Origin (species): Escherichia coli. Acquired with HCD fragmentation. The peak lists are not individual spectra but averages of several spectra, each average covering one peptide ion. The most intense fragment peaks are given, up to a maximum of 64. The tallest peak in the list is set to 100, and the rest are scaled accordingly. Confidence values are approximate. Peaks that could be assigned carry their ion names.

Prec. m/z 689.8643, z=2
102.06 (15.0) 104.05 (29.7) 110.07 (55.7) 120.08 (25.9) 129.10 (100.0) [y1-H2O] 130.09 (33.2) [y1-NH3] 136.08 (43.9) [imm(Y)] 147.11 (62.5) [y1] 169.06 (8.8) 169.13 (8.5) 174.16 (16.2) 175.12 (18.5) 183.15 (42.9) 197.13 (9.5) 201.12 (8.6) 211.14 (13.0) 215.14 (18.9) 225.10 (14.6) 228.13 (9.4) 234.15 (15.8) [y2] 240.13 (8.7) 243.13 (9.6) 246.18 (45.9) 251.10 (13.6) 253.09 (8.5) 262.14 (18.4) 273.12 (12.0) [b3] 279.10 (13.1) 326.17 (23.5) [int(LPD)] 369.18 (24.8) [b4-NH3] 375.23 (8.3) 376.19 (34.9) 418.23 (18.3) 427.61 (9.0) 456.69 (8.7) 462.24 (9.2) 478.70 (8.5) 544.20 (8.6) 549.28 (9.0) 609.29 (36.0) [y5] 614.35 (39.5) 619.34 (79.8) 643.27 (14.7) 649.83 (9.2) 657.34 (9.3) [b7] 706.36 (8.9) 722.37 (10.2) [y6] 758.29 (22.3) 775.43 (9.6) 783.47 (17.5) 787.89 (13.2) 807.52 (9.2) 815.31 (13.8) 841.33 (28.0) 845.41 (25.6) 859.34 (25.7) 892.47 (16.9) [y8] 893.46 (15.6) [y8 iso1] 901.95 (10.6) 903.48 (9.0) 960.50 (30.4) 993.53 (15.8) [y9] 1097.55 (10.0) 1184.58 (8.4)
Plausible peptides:
1) ASNLTAVLPDYSK [0.65]
2) ASNLTAVIPDYSK [0.35]